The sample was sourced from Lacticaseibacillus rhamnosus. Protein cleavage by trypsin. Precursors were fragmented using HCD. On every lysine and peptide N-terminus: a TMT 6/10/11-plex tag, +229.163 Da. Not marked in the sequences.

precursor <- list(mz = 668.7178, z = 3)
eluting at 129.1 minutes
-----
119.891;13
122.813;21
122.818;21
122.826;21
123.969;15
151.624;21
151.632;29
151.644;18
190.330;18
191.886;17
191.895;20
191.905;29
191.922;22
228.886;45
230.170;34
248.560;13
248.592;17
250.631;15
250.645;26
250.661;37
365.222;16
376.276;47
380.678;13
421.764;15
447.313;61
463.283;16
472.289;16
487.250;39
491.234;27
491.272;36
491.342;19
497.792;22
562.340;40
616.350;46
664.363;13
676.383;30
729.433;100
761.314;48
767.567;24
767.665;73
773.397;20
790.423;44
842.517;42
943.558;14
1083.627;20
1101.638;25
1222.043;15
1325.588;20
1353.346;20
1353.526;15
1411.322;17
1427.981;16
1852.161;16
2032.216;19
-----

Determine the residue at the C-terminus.
K = lysine.

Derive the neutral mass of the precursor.
The value is 2003.132 Da, the product of (m/z − 1.00728) and 3.

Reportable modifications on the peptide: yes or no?
None.

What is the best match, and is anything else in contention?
{"LGSELLTSAINNDAK": "99%"}

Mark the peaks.
230.170	tag ion
376.276	y1
447.313	y2
562.340	y3
616.350	b4
676.383	y4
729.433	b5
773.397	y5-NH3
790.423	y5
842.517	b6
943.558	b7
1083.627	b9-H2O
1101.638	b9